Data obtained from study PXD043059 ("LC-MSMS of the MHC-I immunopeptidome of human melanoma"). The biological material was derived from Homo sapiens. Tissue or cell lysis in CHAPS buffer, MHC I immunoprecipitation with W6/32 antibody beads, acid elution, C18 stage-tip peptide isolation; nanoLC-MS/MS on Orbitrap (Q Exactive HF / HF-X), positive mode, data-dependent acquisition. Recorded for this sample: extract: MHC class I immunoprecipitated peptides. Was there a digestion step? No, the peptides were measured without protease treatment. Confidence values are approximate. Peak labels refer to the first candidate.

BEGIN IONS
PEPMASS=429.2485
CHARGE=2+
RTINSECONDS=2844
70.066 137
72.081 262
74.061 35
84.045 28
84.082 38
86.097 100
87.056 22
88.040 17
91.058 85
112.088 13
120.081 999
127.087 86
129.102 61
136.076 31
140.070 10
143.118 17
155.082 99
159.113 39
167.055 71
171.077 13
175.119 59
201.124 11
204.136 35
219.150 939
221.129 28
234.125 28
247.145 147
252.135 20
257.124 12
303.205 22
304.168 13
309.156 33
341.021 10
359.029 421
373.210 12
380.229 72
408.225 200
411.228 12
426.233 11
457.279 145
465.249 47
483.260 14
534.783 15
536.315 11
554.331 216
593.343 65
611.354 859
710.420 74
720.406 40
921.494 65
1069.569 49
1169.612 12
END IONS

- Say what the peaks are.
  204.136 -> y2; 303.205 -> y3; 457.279 -> y5; 554.331 -> y6; 611.354 -> y7; 710.420 -> y8; 247.145 -> b2; 304.168 -> b3; 129.102 -> y1-18; 219.150 -> a2; 127.087 -> int. GP-28; 155.082 -> int. GP; 252.135 -> int. GPP; 309.156 -> int. GPPG; 408.225 -> int. PPGVG; 70.066 -> imm(P); 72.081 -> imm(V); 84.082 -> imm(K-17); 120.081 -> imm(F)

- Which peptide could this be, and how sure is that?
  FVGPPGVGK 99%

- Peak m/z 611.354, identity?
  Identity of m/z 611.354: y7 - the last 7 residues (GPPGVGK), charge 1+.